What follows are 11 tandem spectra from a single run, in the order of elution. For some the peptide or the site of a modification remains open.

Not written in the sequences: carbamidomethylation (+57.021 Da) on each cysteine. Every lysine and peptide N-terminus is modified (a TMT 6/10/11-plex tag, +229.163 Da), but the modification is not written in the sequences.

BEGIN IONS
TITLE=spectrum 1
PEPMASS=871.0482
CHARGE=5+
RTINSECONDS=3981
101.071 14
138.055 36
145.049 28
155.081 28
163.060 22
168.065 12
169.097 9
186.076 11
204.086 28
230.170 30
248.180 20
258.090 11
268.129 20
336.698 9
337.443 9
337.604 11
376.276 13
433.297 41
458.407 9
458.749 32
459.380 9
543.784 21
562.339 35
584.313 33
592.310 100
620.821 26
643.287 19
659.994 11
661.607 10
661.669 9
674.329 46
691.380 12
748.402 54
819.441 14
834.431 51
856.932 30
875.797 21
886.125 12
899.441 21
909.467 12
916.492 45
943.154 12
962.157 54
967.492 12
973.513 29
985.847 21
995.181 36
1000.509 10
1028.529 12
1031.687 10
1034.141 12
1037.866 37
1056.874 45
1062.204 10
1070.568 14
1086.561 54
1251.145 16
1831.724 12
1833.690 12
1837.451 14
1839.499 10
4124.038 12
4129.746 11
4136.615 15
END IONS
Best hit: GNSGEPGAP(+15.99)GNKGDTGAKGEP(+15.99)GATGVQGPP(+15.99)GPAGEEGK
Assignment confidence: very weak
Peak identities:
* 376.276 = y1
* 433.297 = y2
* 562.339 = y3
* 691.380 = y4
* 748.402 = y5
* 819.441 = y6
* 916.492 = y7
* 458.749 = y7^2+
* 973.513 = y8
* 1086.561 = y9
* 543.784 = y9^2+
* 592.310 = y10^2+
* 620.821 = y11^2+
* 674.329 = b5
* 899.441 = b8
* 856.932 = b14^2+
* 909.467 = b23^3+
* 943.154 = b24^3+
* 962.157 = b25^3+
* 995.181 = b26^3+
* 1037.866 = b27^3+
* 1056.874 = b28^3+
* 155.081 = int. PG
* 169.097 = int. PA
* 268.129 = int. GPP(+15.99)
* 101.071 = Q immonium
* 230.170 = whole tag

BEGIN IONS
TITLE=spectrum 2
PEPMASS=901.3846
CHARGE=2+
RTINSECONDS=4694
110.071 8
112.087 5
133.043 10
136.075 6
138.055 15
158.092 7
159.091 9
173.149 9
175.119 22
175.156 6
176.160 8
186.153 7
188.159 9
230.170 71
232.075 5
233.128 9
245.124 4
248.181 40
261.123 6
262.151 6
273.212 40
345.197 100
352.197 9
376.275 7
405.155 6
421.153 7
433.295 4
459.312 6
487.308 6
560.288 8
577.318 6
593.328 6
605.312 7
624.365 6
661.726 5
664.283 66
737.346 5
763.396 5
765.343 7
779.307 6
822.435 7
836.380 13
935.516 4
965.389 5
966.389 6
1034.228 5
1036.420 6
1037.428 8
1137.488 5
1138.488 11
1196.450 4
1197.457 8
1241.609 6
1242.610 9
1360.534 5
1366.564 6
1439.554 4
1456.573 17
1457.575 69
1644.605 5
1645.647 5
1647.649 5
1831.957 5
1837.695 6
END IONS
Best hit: DPYCAWDGNACSR isolated at M+1
Assignment confidence: very strong
Monoisotopic mass: 1799.7558 Da
Peak identities:
* 175.119 = y1
* 262.151 = y2
* 664.283 = y6
* 779.307 = y7
* 965.389 = y8
* 1036.420 = y9
* 1196.450 = y10
* 1456.573 = y12
* 345.197 = b1
* 605.312 = b3
* 765.343 = b4
* 836.380 = b5
* 1137.488 = b7
* 158.092 = y1-17
* 245.124 = y2-17
* 405.155 = y3-17
* 1439.554 = y12-17
* 577.318 = a3
* 737.346 = a4
* 421.153 = int. PYC
* 112.087 = R-17 immonium
* 133.043 = C(cam) immonium
* 136.075 = Y immonium
* 159.091 = W immonium
* 230.170 = whole tag
* 966.389 = y8 M+1
* 1037.428 = y9 M+1
* 1138.488 = b7 M+1
* 1197.457 = y10 M+1
* 1457.575 = y12 M+1

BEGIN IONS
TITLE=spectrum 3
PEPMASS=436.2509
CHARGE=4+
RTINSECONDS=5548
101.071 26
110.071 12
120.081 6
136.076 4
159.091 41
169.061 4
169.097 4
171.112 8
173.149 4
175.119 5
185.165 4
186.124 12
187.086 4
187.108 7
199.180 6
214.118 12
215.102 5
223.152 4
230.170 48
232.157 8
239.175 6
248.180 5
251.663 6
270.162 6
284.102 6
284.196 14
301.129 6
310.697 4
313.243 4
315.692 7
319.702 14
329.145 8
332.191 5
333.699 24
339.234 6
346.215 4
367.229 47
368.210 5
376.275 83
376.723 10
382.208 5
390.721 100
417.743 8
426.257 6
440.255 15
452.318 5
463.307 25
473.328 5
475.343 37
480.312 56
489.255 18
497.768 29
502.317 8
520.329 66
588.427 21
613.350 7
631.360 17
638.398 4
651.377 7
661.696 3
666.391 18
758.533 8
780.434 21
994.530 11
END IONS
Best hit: HLWNVDVQGSK isolated at M+1
Assignment confidence: very strong
Monoisotopic mass: 1739.9724 Da
Peak identities:
* 376.275 = y1
* 463.307 = y2
* 232.157 = y2^2+
* 520.329 = y3
* 367.229 = b1
* 480.312 = b2
* 666.391 = b3
* 333.699 = b3^2+
* 780.434 = b4
* 390.721 = b4^2+
* 440.255 = b5^2+
* 994.530 = b6
* 497.768 = b6^2+
* 223.152 = y2-18^2+
* 502.317 = y3-18
* 251.663 = y3-18^2+
* 631.360 = y4-17
* 315.692 = y4-18^2+
* 382.208 = b4-17^2+
* 489.255 = b6-17^2+
* 339.234 = a1
* 452.318 = a2
* 638.398 = a3
* 186.124 = int. NV-28
* 187.108 = int. VD-28
* 214.118 = int. NV
* 215.102 = int. VD
* 301.129 = int. WN
* 329.145 = int. NVD
* 101.071 = Q immonium
* 110.071 = H immonium
* 159.091 = W immonium
* 230.170 = whole tag

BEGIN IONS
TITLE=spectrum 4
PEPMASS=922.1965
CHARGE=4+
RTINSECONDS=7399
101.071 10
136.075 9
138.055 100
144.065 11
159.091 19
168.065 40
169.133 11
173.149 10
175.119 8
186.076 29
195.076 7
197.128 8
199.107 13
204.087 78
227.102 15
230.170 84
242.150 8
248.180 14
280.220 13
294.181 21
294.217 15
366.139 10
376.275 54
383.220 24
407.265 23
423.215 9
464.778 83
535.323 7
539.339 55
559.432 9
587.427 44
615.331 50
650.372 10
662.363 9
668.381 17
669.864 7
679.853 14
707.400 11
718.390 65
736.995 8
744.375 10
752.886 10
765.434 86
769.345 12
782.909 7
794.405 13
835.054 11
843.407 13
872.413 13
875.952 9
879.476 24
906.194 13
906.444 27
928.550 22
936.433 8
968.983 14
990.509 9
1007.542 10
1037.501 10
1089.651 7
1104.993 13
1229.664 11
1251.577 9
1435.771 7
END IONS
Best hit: no confident match

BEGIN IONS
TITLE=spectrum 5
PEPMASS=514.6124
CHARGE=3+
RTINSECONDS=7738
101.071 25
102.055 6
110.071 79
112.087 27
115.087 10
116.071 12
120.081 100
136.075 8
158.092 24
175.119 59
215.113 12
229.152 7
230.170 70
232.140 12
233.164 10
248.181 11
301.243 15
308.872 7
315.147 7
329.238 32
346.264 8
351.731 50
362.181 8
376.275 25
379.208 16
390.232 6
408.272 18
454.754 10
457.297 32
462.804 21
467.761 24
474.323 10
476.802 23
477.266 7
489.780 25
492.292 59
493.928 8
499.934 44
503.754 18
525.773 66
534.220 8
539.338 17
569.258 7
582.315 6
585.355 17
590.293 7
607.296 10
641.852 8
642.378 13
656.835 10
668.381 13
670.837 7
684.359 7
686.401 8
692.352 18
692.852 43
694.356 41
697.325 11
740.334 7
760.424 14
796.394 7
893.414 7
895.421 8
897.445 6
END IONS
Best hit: VQQTVQDLFGR with a sodium ion in place of a proton (+21.982 Da); the site is not settled
Assignment confidence: strong
Peak identities:
* 175.119 = y1
* 232.140 = y2
* 379.208 = y3
* 492.292 = y4
* 607.296 = y10^2+
* 329.238 = b1
* 457.297 = b2
* 585.355 = b3
* 686.401 = b4
* 158.092 = y1-17
* 215.113 = y2-17
* 362.181 = y3-17
* 740.334 = y6-17
* 301.243 = a1
* 101.071 = Q immonium
* 112.087 = R-17 immonium
* 120.081 = F immonium
* 230.170 = whole tag

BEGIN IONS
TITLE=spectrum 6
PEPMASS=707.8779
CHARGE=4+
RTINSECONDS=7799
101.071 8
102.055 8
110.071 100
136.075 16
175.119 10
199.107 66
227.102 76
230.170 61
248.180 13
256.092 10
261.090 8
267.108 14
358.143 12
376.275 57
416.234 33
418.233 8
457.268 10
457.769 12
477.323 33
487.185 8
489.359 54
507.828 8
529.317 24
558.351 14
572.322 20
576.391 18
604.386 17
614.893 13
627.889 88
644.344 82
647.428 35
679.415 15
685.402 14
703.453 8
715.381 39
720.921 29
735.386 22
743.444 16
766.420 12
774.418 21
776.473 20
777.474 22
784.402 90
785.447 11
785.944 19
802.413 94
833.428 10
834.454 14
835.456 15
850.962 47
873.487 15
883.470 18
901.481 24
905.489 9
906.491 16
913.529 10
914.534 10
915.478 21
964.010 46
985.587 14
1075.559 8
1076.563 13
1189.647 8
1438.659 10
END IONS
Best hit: GEIDASVPEMEADLRGPQVDIK isolated at M+1
Assignment confidence: very strong
Monoisotopic mass: 2826.4839 Da
Peak identities:
* 376.275 = y1
* 489.359 = y2
* 604.386 = y3
* 703.453 = y4
* 985.587 = y7
* 627.889 = y9^2+
* 685.402 = y10^2+
* 457.268 = y10^3+
* 720.921 = y11^2+
* 785.447 = y12^2+
* 850.962 = y13^2+
* 915.478 = y14^2+
* 964.010 = y15^2+
* 416.234 = b2
* 529.317 = b3
* 644.344 = b4
* 715.381 = b5
* 802.413 = b6
* 901.481 = b7
* 784.402 = b6-18
* 883.470 = b7-18
* 774.418 = a6
* 873.487 = a7
* 199.107 = int. PE-28
* 227.102 = int. PE
* 261.090 = int. EM
* 358.143 = int. PEM
* 487.185 = int. PEME
* 101.071 = Q immonium
* 102.055 = E immonium
* 230.170 = whole tag
* 785.944 = y12^2+ M+1

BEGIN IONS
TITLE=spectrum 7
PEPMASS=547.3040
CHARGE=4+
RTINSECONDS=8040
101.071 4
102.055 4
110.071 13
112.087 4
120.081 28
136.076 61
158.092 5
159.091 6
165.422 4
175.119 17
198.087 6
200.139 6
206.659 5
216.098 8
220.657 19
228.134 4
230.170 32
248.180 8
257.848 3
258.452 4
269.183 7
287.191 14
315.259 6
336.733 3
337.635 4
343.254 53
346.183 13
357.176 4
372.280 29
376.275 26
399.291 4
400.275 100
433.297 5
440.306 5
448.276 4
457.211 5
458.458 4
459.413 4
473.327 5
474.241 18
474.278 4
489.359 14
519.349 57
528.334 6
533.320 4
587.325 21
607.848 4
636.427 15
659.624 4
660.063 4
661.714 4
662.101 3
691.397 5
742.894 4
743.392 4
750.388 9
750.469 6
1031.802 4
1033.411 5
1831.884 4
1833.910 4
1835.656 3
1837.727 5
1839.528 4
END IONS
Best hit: IPPVNTNLENLYLQGNR isolated at M+2
Assignment confidence: moderate
Not ruled out: IPPVNTN(+0.98)LENLYLQGNR isolated at M+1, very weak; IPPVNTNLEN(+0.98)LYLQGNR isolated at M+1, very weak
Either deamidation, or the instrument picked a heavier isotope.
Peak identities, assuming the first:
* 175.119 = y1
* 346.183 = y3
* 474.241 = y4
* 587.325 = y5
* 750.388 = y6
* 343.254 = b1
* 440.306 = b2
* 636.427 = b4
* 750.469 = b5
* 158.092 = y1-17
* 457.211 = y4-17
* 519.349 = b3-18
* 315.259 = a1
* 357.176 = int. NLE
* 101.071 = Q immonium
* 102.055 = E immonium
* 112.087 = R-17 immonium
* 136.076 = Y immonium
* 230.170 = whole tag

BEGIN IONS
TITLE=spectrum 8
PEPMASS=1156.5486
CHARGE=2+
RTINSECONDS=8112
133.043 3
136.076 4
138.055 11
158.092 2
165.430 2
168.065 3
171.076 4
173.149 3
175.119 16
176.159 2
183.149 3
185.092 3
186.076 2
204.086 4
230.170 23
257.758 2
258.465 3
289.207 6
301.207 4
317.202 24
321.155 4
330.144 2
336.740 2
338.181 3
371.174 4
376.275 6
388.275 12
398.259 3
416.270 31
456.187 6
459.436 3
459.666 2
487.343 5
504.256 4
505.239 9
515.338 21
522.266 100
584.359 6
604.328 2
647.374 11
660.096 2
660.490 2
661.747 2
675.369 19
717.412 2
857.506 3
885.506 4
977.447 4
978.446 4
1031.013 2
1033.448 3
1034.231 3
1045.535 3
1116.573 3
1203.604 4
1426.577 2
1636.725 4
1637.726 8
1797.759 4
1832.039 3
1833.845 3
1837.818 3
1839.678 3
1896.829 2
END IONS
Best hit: SVVCPICASMPWGDPSYR isolated at M+1
Assignment confidence: very strong
Monoisotopic mass: 2310.0798 Da
Peak identities:
* 175.119 = y1
* 338.181 = y2
* 522.266 = y4
* 977.447 = y8
* 1426.577 = y12
* 1636.725 = y14
* 317.202 = b1
* 416.270 = b2
* 515.338 = b3
* 675.369 = b4
* 885.506 = b6
* 1045.535 = b7
* 1116.573 = b8
* 1203.604 = b9
* 158.092 = y1-17
* 321.155 = y2-17
* 504.256 = y4-18
* 505.239 = y4-17
* 398.259 = b2-18
* 289.207 = a1
* 388.275 = a2
* 487.343 = a3
* 647.374 = a4
* 857.506 = a6
* 185.092 = int. PS
* 371.174 = int. CPI
* 456.187 = int. PWGD
* 133.043 = C(cam) immonium
* 136.076 = Y immonium
* 230.170 = whole tag
* 978.446 = y8 M+1
* 1637.726 = y14 M+1

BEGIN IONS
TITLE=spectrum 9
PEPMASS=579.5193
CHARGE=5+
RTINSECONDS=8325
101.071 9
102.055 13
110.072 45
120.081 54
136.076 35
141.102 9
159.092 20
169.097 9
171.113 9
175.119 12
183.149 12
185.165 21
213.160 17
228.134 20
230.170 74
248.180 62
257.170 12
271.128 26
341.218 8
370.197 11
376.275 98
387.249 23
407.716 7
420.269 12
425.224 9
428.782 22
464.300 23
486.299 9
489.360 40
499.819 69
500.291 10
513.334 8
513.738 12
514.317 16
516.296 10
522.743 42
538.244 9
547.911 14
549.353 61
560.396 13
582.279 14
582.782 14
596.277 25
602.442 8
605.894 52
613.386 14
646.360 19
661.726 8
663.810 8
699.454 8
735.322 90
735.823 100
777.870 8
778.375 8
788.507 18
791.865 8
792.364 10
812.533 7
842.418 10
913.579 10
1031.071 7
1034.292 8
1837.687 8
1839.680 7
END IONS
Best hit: TGSETHSDFYDIVLVAAPLNRK isolated at M+2
Assignment confidence: very strong
Monoisotopic mass: 2890.5595 Da
Peak identities:
* 376.275 = y1
* 428.782 = y5^2+
* 464.300 = y6^2+
* 499.819 = y7^2+
* 549.353 = y8^2+
* 605.894 = y9^2+
* 842.418 = b6
* 522.743 = b8^2+
* 596.277 = b9^2+
* 735.322 = b11^2+
* 791.865 = b12^2+
* 420.269 = y5-17^2+
* 513.738 = b8-18^2+
* 141.102 = int. AP-28
* 169.097 = int. AP
* 171.113 = int. VA
* 185.165 = int. IV-28
* 213.160 = int. IV
* 228.134 = int. LN
* 102.055 = E immonium
* 110.072 = H immonium
* 120.081 = F immonium
* 136.076 = Y immonium
* 230.170 = whole tag
* 735.823 = b11^2+ M+1
* 792.364 = b12^2+ M+1

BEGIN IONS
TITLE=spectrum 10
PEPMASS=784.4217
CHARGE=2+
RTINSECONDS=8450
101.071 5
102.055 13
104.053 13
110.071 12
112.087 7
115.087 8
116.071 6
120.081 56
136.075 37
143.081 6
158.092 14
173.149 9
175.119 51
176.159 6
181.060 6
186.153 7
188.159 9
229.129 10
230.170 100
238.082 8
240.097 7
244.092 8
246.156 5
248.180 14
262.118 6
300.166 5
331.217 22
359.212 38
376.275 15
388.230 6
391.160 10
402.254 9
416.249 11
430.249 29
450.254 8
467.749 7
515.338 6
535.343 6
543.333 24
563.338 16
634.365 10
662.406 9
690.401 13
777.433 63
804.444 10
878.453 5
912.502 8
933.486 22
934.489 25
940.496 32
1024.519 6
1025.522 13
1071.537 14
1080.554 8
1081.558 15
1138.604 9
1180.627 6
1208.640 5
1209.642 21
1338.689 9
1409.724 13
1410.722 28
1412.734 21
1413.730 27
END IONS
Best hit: EALFNEFVAAAR isolated at M+1
Assignment confidence: strong
Monoisotopic mass: 1565.8405 Da
Peak identities:
* 175.119 = y1
* 246.156 = y2
* 388.230 = y4
* 634.365 = y6
* 1024.519 = y9
* 1208.640 = y11
* 359.212 = b1
* 430.249 = b2
* 543.333 = b3
* 690.401 = b4
* 804.444 = b5
* 933.486 = b6
* 1080.554 = b7
* 158.092 = y1-17
* 229.129 = y2-17
* 300.166 = y3-17
* 331.217 = a1
* 402.254 = a2
* 515.338 = a3
* 662.406 = a4
* 391.160 = int. FNE
* 102.055 = E immonium
* 112.087 = R-17 immonium
* 120.081 = F immonium
* 230.170 = whole tag
* 934.489 = b6 M+1
* 1025.522 = y9 M+1
* 1081.558 = b7 M+1
* 1209.642 = y11 M+1

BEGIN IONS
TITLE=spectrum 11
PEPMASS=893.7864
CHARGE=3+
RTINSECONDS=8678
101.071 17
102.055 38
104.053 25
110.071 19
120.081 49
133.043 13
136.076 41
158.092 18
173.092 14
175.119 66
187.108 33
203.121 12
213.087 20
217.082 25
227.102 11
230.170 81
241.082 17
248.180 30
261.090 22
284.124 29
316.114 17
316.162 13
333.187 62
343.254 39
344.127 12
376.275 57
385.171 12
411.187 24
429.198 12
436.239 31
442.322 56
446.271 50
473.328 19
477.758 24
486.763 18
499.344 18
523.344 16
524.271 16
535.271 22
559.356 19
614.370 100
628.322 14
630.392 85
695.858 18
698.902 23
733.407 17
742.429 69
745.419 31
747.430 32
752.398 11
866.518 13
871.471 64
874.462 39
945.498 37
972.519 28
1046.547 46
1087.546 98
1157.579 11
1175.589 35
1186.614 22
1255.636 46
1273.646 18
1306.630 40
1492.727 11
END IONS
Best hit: LVGDQETDVSVMETAEDAILGTR isolated at M+1
Assignment confidence: very strong
Monoisotopic mass: 2677.3319 Da
Peak identities:
* 175.119 = y1
* 333.187 = y3
* 446.271 = y4
* 559.356 = y5
* 630.392 = y6
* 745.419 = y7
* 874.462 = y8
* 945.498 = y9
* 1046.547 = y10
* 1175.589 = y11
* 1306.630 = y12
* 1492.727 = y14
* 343.254 = b1
* 442.322 = b2
* 499.344 = b3
* 614.370 = b4
* 742.429 = b5
* 871.471 = b6
* 972.519 = b7
* 1087.546 = b8
* 1186.614 = b9
* 1273.646 = b10
* 158.092 = y1-17
* 316.162 = y3-17
* 1157.579 = y11-18
* 1255.636 = b10-18
* 173.092 = int. TA
* 187.108 = int. VS
* 217.082 = int. TD
* 261.090 = int. ME
* 316.114 = int. AED
* 429.198 = int. EDAI
* 101.071 = Q immonium
* 102.055 = E immonium
* 104.053 = M immonium
* 230.170 = whole tag

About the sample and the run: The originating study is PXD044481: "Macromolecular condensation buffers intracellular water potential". Origin (species): Mus musculus. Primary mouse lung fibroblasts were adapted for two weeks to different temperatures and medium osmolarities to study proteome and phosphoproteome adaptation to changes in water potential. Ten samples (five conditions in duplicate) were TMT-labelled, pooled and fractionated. Sample details: material: primary lung fibroblasts; tmt channels: control, hypoosmotic, hyperosmotic, low temperature, high temperature (duplicates) mixed in one run. Cleavage enzyme: trypsin. Fragmentation was carried out by HCD, with Q Exactive as the instrument.